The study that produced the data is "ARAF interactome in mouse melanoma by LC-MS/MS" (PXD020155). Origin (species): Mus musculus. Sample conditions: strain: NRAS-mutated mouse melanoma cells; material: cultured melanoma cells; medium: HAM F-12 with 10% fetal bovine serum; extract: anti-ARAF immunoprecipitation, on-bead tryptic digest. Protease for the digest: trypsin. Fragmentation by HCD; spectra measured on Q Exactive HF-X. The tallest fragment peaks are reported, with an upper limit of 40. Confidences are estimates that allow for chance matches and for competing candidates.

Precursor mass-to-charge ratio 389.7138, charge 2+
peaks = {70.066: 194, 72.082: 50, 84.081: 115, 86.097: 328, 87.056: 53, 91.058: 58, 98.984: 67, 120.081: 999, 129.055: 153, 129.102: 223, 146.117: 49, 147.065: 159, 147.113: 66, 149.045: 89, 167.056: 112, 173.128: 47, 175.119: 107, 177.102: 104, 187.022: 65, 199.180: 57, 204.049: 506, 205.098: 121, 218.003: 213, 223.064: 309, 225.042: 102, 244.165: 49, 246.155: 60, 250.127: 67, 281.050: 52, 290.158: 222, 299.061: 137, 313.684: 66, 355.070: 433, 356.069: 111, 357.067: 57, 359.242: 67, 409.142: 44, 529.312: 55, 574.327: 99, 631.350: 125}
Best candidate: FGNTLAR
Confidence: 0.98
Modifications: none | Formula: C34H55N11O10 | Calculated monoisotopic mass: 777.4133 Da | Bonds covered: 5 of 6 | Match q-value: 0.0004 | Taxon: Mus musculus | Observed mass: 777.413 Da
Marked peaks:
- 86.097: immonium L/I
- 87.056: immonium N
- 120.081: immonium F
- 175.119: y_1
- 177.102: a_2
- 205.098: b_2
- 246.155: y_2
- 359.242: y_3
- 574.327: y_5
- 631.350: y_6